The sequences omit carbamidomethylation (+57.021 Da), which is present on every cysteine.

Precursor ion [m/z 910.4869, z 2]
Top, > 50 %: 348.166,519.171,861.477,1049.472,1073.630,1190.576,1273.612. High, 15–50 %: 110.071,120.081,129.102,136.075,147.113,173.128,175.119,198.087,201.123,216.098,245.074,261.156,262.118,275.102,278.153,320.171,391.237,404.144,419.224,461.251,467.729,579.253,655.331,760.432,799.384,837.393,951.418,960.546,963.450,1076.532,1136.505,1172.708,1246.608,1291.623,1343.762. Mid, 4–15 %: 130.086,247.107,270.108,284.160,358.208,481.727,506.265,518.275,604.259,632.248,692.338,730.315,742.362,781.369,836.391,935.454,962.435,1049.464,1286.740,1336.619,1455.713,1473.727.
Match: FNNTGNVLVTGSINTIR, probability 0.99
Chemical formula: C78H130N24O26 | Calculated mass: 1818.9588 Da | Error: +0.2 ppm | Matched intensity: 25% | Cleavages seen: 9 of 16 | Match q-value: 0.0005 | Residues the ladder does not order: F1-N2, N3-T4, G11-I16
Fragment assignments:
  120.081 imm(F)
  175.119 y1+
  262.118 b2+
  348.166 a3+
  730.315 b7-NH3+
  760.432 y7+
  861.477 y8+
  960.546 y9+
  1073.630 y10+
  1172.708 y11+
  1286.740 y12+
  1343.762 y13+

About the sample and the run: Species in the dataset: Spodoptera frugiperda and Trichoplusia ni. Conditions of this sample: strain: Sf21; material: cells; extract: tryptic peptides, high pH reversed-phase prefractionated; method: MaxQuant Andromeda peak list, HCD FTMS. The protein sample was treated with trypsin for digestion. Multiply charged fragments may be listed at their singly charged m/z, since the data were charge-deconvoluted.